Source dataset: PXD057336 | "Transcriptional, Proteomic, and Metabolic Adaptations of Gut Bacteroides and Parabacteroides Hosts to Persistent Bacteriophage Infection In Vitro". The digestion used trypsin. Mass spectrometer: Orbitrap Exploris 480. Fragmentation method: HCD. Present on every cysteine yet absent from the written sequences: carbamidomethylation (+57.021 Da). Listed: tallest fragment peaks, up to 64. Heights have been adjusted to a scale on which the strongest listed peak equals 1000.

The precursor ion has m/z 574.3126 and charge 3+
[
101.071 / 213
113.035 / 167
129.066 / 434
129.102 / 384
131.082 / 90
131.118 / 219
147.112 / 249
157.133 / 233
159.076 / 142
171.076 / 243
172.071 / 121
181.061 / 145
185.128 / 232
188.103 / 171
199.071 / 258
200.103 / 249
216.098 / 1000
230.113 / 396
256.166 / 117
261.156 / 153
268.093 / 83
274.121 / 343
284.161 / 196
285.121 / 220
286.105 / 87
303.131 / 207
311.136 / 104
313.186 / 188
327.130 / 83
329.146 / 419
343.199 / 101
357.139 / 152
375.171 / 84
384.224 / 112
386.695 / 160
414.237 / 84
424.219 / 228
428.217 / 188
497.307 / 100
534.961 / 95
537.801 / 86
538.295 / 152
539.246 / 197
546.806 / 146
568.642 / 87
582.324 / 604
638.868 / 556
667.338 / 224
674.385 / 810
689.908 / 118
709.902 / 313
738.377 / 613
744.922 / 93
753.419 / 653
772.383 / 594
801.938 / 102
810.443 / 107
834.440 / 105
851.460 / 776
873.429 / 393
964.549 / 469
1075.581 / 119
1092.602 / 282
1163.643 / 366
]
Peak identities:
147.11  y1
261.16  y2
131.08  y2 2+
424.22  y3
539.25  y4
667.34  y5
738.38  y6
851.46  y7
964.55  y8
1092.60  y9
546.81  y9 2+
1163.64  y10
582.32  y10 2+
638.87  y11 2+
674.39  y12 2+
709.90  y13 2+
753.42  y14 2+
810.44  y15 2+
216.10  b2
303.13  b3
129.10  y1-H2O
834.44  y7-NH3
1075.58  y9-NH3
537.80  y9-H2O 2+
538.30  y9-NH3 2+
199.07  b2-NH3
285.12  b3-H2O
286.11  b3-NH3
357.14  b4-NH3
188.10  a2
568.64  parent-NH3 3+
157.13  internal AL-CO
159.08  internal SA
185.13  internal AL
200.10  internal AQ
230.11  internal SAA
256.17  internal AAL
313.19  internal LAQ
343.20  internal SAAL
384.22  internal ALAQ
101.07  immonium Q
Leading candidate: TNSAALAQILAKDYNK
Reliability: very strong
Could also be: nothing close
Modified residues: none
Monoisotopic mass: 1719.9155 Da
Error: +0.2 ppm
Intensity explained: 72%
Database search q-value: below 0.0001
Precursor neutral mass: 1719.916 Da
Stretches of unproven order: none